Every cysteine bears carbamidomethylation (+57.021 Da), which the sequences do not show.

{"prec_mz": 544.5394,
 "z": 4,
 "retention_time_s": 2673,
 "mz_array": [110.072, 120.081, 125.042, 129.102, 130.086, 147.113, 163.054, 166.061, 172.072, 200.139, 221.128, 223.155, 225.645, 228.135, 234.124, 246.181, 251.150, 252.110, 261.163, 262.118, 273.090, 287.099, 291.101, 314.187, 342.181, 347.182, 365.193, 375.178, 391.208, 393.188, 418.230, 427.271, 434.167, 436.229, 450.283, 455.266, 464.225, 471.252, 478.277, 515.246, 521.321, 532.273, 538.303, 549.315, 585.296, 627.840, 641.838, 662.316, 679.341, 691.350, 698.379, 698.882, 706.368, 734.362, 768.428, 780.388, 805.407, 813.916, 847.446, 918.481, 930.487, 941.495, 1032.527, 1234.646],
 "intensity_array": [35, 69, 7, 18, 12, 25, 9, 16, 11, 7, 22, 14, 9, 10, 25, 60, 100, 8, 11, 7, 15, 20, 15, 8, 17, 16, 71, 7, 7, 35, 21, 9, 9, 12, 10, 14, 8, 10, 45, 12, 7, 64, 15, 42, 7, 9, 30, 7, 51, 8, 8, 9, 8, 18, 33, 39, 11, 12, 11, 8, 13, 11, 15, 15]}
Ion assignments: {"y1 +K": 147.113, "y2 +V": 246.181, "y4 +GD": 418.230, "y5 +N": 532.273, "y6 +F": 679.341, "y7 +T": 780.388, "y11": 1234.646, "y15 2+": 813.916, "b2 +LH": 251.150, "b3 +N": 365.193, "b4 +L": 478.277, "b5 +A": 549.315, "b9": 941.495, "b9 2+": 471.252, "b12 2+ +PPF": 641.838, "b13 2+ +L": 698.379, "y1-H2O": 129.102, "y1-NH3": 130.086, "y5-NH3": 515.246, "y6-NH3": 662.316, "y15-NH3 2+": 805.407, "b3-H2O": 347.182, "a2": 223.155, "a4": 450.283, "a5": 521.321, "int(NG)": 172.072, "int(NL-CO)": 200.139, "int(NL)": 228.135, "int(FN-CO)": 234.124, "int(HN)": 252.110, "int(FN)": 262.118, "int(NGD)": 287.099, "int(PPF)": 342.181, "int(PGTH)": 393.188, "int(FNGD)": 434.167, "int(HNLA)": 436.229, "int(PPFL)": 455.266, "immonium H": 110.072, "immonium F": 120.081, "b13 2+ isotope": 698.882}
Putative peptide: LHNLAPGTHPPFLTFNGDVK
Confidence: 99%
Chemical formula: C101H151N27O27
Calculated monoisotopic mass: 2174.1273 Da
Matched intensity: 78%
Protein's organism: Homo sapiens
Neutral mass: 2174.128 Da

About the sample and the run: Material from Homo sapiens was analysed. Acquired with HCD fragmentation.